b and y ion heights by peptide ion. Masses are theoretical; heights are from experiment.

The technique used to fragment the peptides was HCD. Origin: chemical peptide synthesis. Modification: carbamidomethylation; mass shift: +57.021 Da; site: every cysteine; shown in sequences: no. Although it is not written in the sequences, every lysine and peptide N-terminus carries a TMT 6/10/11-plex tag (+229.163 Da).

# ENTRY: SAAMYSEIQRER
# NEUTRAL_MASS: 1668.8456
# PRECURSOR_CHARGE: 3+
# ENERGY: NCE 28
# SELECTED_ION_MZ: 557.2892
m/z, I, Ion
175.119, 100, y1+
748.374, 99, b11++
590.317, 96, b4+
351.206, 93, y5++
459.276, 39, b3+
969.455, 31, b7+
753.380, 25, b5+
683.853, 20, b10++
304.162, 14, y2+
677.333, 11, y11++
588.321, 10, y4+
840.412, 10, b6+
317.202, 8, b1+
415.728, 8, y6++
388.239, 7, b2+
641.814, 7, y10++
540.775, 6, y8++
230.635, 4, y3++
END

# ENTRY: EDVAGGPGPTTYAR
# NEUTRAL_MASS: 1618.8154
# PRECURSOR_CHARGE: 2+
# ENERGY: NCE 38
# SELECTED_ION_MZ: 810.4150
m/z, I, Ion
474.240, 100, b2+
758.388, 38, b6+
175.119, 36, y1+
573.308, 27, b3+
912.462, 22, b8+
1146.590, 22, y12+
359.213, 21, b1+
644.345, 21, b4+
701.367, 21, b5+
1047.522, 18, y11+
976.485, 15, y10+
862.442, 12, y8+
1261.617, 9, y13+
919.463, 8, y9+
409.219, 7, y3+
708.367, 6, y6+
246.156, 5, y2+
510.267, 5, y4+
765.389, 3, y7+
611.315, 2, y5+
855.441, 2, b7+
1110.563, 2, b10+
1211.611, 2, b11+
END

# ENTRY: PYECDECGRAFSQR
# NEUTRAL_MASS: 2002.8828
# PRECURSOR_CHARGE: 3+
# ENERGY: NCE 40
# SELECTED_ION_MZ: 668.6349
m/z, I, Ion
175.119, 100, y1+
894.386, 77, b5+
555.759, 71, y9++
619.329, 60, b3+
608.315, 56, y5+
490.286, 52, b2+
491.238, 30, y8++
537.278, 30, y4+
915.393, 25, b13++
390.210, 24, y3+
1023.429, 23, b6+
693.288, 21, y11++
779.360, 17, b4+
698.795, 14, b9++
303.178, 10, y2+
839.341, 10, y13++
411.222, 8, y7++
1183.460, 7, b7+
757.809, 6, y12++
807.848, 6, b11++
851.364, 6, b12++
613.273, 5, y10++
734.313, 5, b10++
1240.481, 5, b8+
1110.511, 4, y9+
327.223, 3, b1+
821.438, 3, y7+
981.468, 3, y8+
382.712, 2, y6++
END

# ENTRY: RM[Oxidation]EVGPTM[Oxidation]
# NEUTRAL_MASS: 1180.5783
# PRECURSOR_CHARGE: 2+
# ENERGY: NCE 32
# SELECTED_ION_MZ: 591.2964
m/z, I, Ion
166.053, 100, y1+
508.773, 83, b7++
421.175, 65, y4+
364.154, 49, y3+
458.250, 32, b6++
662.349, 25, b3+
818.439, 24, b5+
267.101, 23, y2+
761.418, 23, b4+
409.723, 21, b5++
520.244, 12, y5+
END

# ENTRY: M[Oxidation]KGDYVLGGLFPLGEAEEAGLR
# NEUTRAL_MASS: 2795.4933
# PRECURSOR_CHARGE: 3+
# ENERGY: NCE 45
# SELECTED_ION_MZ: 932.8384
m/z, I, Ion
1141.585, 100, y11+
175.119, 86, y1+
416.262, 83, y4+
931.448, 83, y9+
453.760, 69, b4++
745.384, 57, y7+
1044.532, 49, y10+
545.304, 47, y5+
535.291, 31, b5++
584.825, 23, b6++
698.389, 17, b9++
345.224, 16, y3+
1288.653, 16, y12+
669.878, 14, b8++
874.427, 14, y8+
674.347, 13, y6+
1515.780, 11, y15+
288.203, 10, y2+
906.512, 9, b4+
641.367, 7, b7++
1069.575, 6, b5+
1628.864, 4, y16+
1168.644, 3, b6+
1401.737, 3, y13+
1458.759, 3, y14+
END

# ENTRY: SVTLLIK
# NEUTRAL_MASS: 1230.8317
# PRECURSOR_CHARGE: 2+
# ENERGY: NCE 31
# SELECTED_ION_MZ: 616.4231
m/z, I, Ion
376.276, 100, y1+
743.486, 95, b5+
489.360, 72, y2+
816.576, 70, y5+
602.444, 67, y3+
630.402, 63, b4+
856.570, 59, b6+
416.271, 56, b2+
317.202, 50, b1+
517.318, 50, b3+
715.528, 36, y4+
915.644, 33, y6+
END

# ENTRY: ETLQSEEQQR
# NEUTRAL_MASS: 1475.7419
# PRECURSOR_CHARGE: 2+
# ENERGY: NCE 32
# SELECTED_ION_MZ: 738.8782
m/z, I, Ion
359.213, 100, b1+
701.403, 100, b4+
917.478, 100, b6+
1046.520, 100, b7+
1118.544, 100, y9+
175.119, 67, y1+
431.236, 67, y3+
460.260, 67, b2+
560.279, 67, y4+
573.345, 67, b3+
776.353, 67, y6+
788.435, 33, b5+
904.412, 33, y7+
1017.496, 33, y8+
1174.579, 33, b8+
1302.637, 33, b9+
END

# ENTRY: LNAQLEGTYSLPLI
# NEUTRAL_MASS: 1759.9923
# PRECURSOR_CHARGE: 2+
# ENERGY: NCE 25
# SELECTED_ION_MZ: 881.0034
m/z, I, Ion
342.239, 100, y3+
1419.768, 28, b11+
898.520, 14, b6+
769.477, 10, b5+
1306.684, 10, b10+
656.393, 8, b4+
1056.589, 7, b8+
1219.652, 6, b9+
245.186, 5, y2+
END

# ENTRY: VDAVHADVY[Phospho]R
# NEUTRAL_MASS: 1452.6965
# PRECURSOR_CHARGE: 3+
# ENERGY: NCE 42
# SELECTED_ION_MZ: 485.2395
m/z, I, Ion
444.266, 100, b2+
515.303, 99, b3+
703.281, 46, y5+
614.371, 45, b4+
517.217, 39, y3+
632.244, 26, y4+
175.119, 25, y1+
420.674, 12, y6++
329.239, 10, b1+
469.251, 8, b7++
840.340, 8, y6+
376.219, 6, b5++
418.149, 5, y2+
411.737, 1, b6++
END

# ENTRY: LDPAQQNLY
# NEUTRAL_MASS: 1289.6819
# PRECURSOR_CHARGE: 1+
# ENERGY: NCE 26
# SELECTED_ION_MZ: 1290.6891
m/z, I, Ion
458.281, 100, b2+
1109.615, 73, b8+
996.531, 42, b7+
754.430, 35, b5+
833.415, 33, y7+
882.488, 33, b6+
626.371, 18, b4+
948.442, 9, y8+
343.254, 7, b1+
555.334, 3, b3+
537.267, 2, y4+
665.325, 2, y5+
END

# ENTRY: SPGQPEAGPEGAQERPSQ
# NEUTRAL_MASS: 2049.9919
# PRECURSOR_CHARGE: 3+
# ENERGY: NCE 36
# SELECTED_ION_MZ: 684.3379
m/z, I, Ion
599.335, 100, b4+
872.422, 32, y8+
1098.517, 21, y10+
1155.539, 19, y11+
825.430, 18, b6+
549.762, 17, y10++
317.202, 16, b1+
953.489, 16, b8+
744.363, 14, y6+
471.276, 13, b3+
896.468, 13, b7+
1226.576, 12, y12+
616.305, 10, y5+
1001.465, 10, y9+
331.161, 9, y3+
487.262, 9, y4+
815.401, 9, y7+
147.076, 6, y1+
860.926, 4, b15++
726.839, 3, y14++
234.108, 2, y2+
578.273, 2, y11++
1355.619, 2, y13+
613.792, 1, y12++
END

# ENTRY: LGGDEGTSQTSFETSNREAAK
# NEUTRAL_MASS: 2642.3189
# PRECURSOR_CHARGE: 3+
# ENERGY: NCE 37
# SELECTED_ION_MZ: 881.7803
m/z, I, Ion
572.324, 100, b4+
553.312, 57, y8++
343.254, 56, b1+
1036.508, 56, y17++
1151.043, 52, y20++
376.276, 45, y1+
518.350, 40, y3+
971.987, 36, y16++
647.393, 35, y4+
447.313, 31, y2+
701.367, 31, b5+
859.436, 29, b7+
400.276, 20, b2+
758.388, 20, b6+
892.952, 19, y14++
946.468, 19, b8+
1074.526, 19, b9+
785.407, 14, y12++
734.883, 13, y11++
1105.616, 13, y8+
849.436, 12, y13++
457.297, 11, b3+
1122.532, 11, y19++
1134.532, 10, b20++
1175.574, 10, b10+
502.788, 9, y7++
1262.606, 9, b11+
1468.759, 9, y11+
1538.717, 9, b13+
402.250, 8, y5++
998.974, 8, b17++
1381.727, 8, y10+
617.833, 7, y9++
691.367, 7, y10++
943.476, 7, y15++
1063.495, 7, b18++
1569.807, 7, y12+
1004.569, 6, y7+
1094.022, 6, y18++
459.272, 5, y6++
1099.014, 5, b19++
1409.675, 5, b12+
803.494, 3, y5+
917.537, 3, y6+
1784.898, 3, y14+
1639.765, 2, b14+
1697.866, 2, y13+
END

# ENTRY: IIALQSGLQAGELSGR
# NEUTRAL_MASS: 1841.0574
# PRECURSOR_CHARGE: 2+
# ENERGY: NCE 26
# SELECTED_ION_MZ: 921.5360
m/z, I, Ion
343.254, 100, b1+
456.338, 73, b2+
527.375, 61, b3+
640.460, 61, b4+
1499.818, 54, y15+
768.518, 52, b5+
1074.554, 47, y11+
1202.612, 44, y12+
1386.734, 43, y14+
1315.696, 29, y13+
432.257, 28, y4+
855.550, 28, b6+
987.522, 28, y10+
689.358, 19, y7+
1025.656, 19, b8+
817.416, 18, y8+
618.321, 17, y6+
319.172, 15, y3+
1153.714, 15, b9+
1410.815, 13, b12+
1224.751, 12, b10+
175.119, 10, y1+
232.140, 9, y2+
930.500, 8, y9+
750.412, 4, y15++
561.299, 3, y5+
658.352, 2, y13++
1667.953, 2, b15+
END